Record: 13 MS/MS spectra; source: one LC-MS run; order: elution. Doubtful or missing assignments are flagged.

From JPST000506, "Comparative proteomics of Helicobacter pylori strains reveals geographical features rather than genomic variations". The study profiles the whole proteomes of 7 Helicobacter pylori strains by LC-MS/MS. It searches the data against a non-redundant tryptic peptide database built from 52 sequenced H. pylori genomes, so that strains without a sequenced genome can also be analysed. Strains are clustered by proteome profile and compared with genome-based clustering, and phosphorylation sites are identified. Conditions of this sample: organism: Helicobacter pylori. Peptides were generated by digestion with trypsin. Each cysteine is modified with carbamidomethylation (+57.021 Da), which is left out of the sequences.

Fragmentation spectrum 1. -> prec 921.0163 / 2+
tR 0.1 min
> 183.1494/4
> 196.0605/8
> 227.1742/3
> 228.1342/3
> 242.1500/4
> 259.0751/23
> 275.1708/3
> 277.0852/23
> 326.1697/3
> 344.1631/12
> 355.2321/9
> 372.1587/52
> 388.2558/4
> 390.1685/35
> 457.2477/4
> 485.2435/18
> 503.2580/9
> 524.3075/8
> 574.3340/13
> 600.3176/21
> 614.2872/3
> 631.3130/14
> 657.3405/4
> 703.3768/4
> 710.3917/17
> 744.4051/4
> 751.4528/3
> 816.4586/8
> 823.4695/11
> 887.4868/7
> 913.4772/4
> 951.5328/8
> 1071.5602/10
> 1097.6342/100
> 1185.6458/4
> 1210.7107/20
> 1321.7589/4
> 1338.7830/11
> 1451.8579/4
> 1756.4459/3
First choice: EM(ox)LLQIPIALEWLQK
Match confidence: very high, 99%
Matched peaks:
227.1742	internal LL
242.1500	internal LQ
259.0751	b2-H2O
275.1708	y2
277.0852	b2
326.1697	b3-CH4SO
355.2321	internal LLQ
372.1587	b3-H2O
388.2558	y3
390.1685	b3
485.2435	b4-H2O
503.2580	b4
524.3075	internal PIALE
574.3340	y4
614.2872	b5-NH3
631.3130	b5
703.3768	y5
710.3917	internal PIALEW
744.4051	b6
816.4586	y6
887.4868	y7
1097.6342	y9
1210.7107	y10
1321.7589	y11-NH3
1338.7830	y11
1451.8579	y12

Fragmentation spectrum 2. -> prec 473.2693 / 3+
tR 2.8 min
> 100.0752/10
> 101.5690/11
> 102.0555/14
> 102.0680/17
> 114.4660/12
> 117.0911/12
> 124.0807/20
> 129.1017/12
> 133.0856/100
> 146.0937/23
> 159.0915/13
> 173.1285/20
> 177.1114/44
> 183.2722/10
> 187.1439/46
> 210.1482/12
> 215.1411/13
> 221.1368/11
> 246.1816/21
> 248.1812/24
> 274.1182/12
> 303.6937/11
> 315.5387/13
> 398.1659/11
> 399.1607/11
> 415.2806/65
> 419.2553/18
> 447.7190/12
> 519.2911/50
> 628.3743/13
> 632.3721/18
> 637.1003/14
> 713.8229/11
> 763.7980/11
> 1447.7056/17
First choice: TLSLEELISWVK
Match confidence: high, 90%
Matched peaks:
102.0555	E immonium
129.1017	y1-H2O
159.0915	W immonium
187.1439	a2
215.1411	b2
246.1816	y2
519.2911	y4
632.3721	y5

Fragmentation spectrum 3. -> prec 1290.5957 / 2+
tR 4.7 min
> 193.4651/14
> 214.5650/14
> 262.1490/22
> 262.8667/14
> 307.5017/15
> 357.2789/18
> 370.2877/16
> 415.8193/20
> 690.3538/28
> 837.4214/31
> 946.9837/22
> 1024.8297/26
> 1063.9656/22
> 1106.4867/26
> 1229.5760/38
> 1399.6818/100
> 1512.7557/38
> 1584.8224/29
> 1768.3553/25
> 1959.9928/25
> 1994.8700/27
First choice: AFFDSNSNNALGLFNMFSGNAVSR
Match confidence: high, 90%
Matched peaks:
262.1490	y2
690.3538	y7
837.4214	y8
1229.5760	y11
1399.6818	y13
1512.7557	y14

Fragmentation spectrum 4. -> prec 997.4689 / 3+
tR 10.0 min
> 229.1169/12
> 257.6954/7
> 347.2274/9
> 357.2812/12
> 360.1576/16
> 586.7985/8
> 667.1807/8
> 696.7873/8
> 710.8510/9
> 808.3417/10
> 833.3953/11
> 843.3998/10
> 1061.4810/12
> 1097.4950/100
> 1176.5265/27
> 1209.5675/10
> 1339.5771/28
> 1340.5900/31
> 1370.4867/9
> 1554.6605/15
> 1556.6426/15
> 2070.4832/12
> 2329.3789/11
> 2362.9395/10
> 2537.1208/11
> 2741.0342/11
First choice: DLMLQNQIFSFVSQYDNNNQDESLK
Match confidence: high, 90%
Matched peaks:
229.1169	b2
347.2274	y3
360.1576	b3
833.3953	y7
843.3998	b7
1061.4810	y9
1339.5771	y11
1340.5900	y11 M+1
1554.6605	y13

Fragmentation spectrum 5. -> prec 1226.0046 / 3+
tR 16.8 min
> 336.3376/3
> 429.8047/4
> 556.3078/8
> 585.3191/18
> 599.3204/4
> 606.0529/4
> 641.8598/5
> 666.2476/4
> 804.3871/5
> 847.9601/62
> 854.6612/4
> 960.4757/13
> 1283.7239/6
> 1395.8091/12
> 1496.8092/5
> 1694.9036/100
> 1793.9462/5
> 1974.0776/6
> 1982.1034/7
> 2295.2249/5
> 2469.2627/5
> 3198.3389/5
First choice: SIQNLKPSMVALITGLSEVPPAGSVLIGVENDSIAR
Match confidence: high, 90%
Matched peaks:
556.3078	b5
585.3191	b11²⁺
599.3204	internal PSMVAL
641.8598	b12²⁺
804.3871	y7
847.9601	y17²⁺
960.4757	y9
1395.8091	b13
1496.8092	y30²⁺
1694.9036	y17
1793.9462	y18
1982.1034	b19

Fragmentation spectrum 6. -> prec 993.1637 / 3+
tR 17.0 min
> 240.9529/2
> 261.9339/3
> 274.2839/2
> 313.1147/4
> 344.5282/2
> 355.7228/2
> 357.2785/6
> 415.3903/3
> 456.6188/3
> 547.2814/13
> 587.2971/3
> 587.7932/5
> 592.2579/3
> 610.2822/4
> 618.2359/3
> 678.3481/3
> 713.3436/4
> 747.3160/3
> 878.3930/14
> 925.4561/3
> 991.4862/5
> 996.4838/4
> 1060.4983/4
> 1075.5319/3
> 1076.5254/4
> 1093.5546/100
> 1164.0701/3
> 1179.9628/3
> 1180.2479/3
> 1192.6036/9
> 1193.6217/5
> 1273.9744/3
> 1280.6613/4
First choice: FDTDSQAIISLFVSSSSVPATTLNDYAK
Match confidence: high, 90%
Matched peaks:
547.2814	y10²⁺
610.2822	y5
878.3930	b8
925.4561	y8
991.4862	b9
996.4838	y9
1060.4983	b10-H2O
1075.5319	y10-H2O
1076.5254	y10-NH3
1093.5546	y10
1192.6036	y11

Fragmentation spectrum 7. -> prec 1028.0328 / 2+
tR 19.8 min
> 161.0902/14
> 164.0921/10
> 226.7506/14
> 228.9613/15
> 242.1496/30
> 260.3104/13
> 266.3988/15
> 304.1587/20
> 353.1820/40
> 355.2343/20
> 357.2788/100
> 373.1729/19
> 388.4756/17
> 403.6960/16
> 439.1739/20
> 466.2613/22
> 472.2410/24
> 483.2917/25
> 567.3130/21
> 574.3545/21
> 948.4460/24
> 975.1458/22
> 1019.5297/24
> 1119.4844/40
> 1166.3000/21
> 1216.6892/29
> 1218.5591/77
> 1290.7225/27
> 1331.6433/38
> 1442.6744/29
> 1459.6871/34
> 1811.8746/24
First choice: QLQLIQLVEVLEDDDER
Match confidence: high, 90%
Matched peaks:
242.1496	b2
304.1587	y2
353.1820	b3-NH3
355.2343	internal LQL
466.2613	b4-NH3
483.2917	b4
1019.5297	precursor-NH3²⁺
1119.4844	y9
1218.5591	y10
1331.6433	y11
1442.6744	y12-NH3
1459.6871	y12

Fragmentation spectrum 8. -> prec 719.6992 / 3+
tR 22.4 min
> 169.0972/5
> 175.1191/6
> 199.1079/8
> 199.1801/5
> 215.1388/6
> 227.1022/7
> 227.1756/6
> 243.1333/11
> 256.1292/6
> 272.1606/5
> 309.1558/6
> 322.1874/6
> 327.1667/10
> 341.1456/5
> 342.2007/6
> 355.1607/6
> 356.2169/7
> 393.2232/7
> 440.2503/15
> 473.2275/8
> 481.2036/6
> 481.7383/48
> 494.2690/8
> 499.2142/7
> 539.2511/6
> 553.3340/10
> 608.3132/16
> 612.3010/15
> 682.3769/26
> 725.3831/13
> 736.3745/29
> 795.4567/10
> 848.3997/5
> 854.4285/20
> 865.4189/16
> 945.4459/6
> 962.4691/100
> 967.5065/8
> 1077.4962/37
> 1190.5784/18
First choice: GDPASALLEILDPEQNTAFR
Match confidence: very high, 99%
Matched peaks:
169.0972	internal PA
175.1191	y1
199.1079	internal PE-CO
199.1801	internal LL-CO
215.1388	internal LE-CO
227.1022	internal PE
227.1756	internal LL
243.1333	internal LE
256.1292	internal PAS
272.1606	internal SAL
322.1874	y2
327.1667	internal PASA
341.1456	b4
342.2007	internal ILD
355.1607	internal PEQ
356.2169	internal LLE
393.2232	y3
440.2503	internal PASAL
473.2275	y8-NH3²⁺
481.2036	b6-H2O
481.7383	y8²⁺
494.2690	y4
499.2142	b6
539.2511	y9²⁺
553.3340	internal PASALL
608.3132	y5
612.3010	b7
725.3831	b8
736.3745	y6
854.4285	b9
865.4189	y7
945.4459	y8-NH3
962.4691	y8
967.5065	b10
1077.4962	y9
1190.5784	y10

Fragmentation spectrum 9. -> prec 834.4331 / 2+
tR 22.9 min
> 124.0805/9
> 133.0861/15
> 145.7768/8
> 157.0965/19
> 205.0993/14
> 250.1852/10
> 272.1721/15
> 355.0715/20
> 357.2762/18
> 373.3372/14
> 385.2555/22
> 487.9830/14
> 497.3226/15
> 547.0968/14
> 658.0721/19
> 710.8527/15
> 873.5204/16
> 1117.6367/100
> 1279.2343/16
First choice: TMGFNPFEFLVLPR
Match confidence: high, 90%
Matched peaks:
205.0993	a2
272.1721	y2
385.2555	y3
873.5204	y7
1117.6367	y9

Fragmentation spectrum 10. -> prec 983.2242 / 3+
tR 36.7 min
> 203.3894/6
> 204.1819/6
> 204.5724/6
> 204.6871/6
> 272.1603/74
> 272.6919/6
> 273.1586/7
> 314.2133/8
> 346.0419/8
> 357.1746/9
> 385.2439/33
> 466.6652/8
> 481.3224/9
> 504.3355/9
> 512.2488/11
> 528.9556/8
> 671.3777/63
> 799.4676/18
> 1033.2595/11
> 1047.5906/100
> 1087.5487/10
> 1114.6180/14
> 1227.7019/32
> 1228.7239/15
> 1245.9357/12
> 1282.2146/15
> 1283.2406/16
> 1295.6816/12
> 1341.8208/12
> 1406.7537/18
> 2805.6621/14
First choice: SALILENLPTQNALEILMALKPQELGK
Match confidence: high, 90%
Matched peaks:
272.1603	b3
357.1746	internal LEN
385.2439	b4
512.2488	internal PTQNA
671.3777	y6
799.4676	y7
1047.5906	y19²⁺
1114.6180	y10
1227.7019	y11
1282.2146	y23²⁺

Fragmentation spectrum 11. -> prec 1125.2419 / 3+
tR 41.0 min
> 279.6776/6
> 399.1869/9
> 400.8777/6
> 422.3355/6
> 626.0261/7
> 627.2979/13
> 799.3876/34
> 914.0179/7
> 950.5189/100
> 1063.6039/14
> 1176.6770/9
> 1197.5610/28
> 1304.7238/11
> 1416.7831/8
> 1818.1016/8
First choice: RNFSFFPSVDIVDGGTMAQQLIPLITSYEK
Match confidence: low, 60%
Matched peaks:
399.1869	internal PSVD
627.2979	y5
799.3876	b6
950.5189	y8
1063.6039	y9
1176.6770	y10
1197.5610	b10

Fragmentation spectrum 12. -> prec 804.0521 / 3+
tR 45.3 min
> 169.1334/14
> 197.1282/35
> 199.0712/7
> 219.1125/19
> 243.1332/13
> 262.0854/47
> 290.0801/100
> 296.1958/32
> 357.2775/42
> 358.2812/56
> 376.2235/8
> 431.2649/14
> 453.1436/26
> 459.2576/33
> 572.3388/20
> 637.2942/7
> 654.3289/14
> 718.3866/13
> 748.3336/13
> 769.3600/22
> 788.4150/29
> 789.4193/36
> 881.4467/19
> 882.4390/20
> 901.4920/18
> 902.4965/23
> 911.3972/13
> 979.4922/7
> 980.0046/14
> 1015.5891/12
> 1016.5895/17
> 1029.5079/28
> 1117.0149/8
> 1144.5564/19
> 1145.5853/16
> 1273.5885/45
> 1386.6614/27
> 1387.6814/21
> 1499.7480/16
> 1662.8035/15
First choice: CEYPVVYLIEDFIDQNHQK
Match confidence: very high, 99%
Matched peaks:
169.1334	internal PV-CO
197.1282	internal PV
243.1332	internal IE
262.0854	a2
290.0801	b2
296.1958	internal PVV
376.2235	internal VYL
453.1436	b3
459.2576	internal YPVV
637.2942	y10²⁺
654.3289	y5
748.3336	b6
769.3600	y6
881.4467	y14²⁺
882.4390	y7
911.3972	b7
979.4922	y16²⁺
1029.5079	y8
1273.5885	y10
1386.6614	y11
1499.7480	y12
1662.8035	y13

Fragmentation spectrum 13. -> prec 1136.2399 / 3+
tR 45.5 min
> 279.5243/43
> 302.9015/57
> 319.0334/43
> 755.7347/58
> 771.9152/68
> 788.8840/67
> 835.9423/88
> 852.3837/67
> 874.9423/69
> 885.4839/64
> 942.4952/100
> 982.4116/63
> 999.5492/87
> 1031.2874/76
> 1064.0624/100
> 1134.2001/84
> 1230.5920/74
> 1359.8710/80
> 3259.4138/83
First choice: SLIEALIHAGAHLDTQVNIEWLDSENFNEK
Match confidence: low, 60%
Matched peaks:
771.9152	b15²⁺
835.9423	b16²⁺
885.4839	b17²⁺
942.4952	b18²⁺
982.4116	y8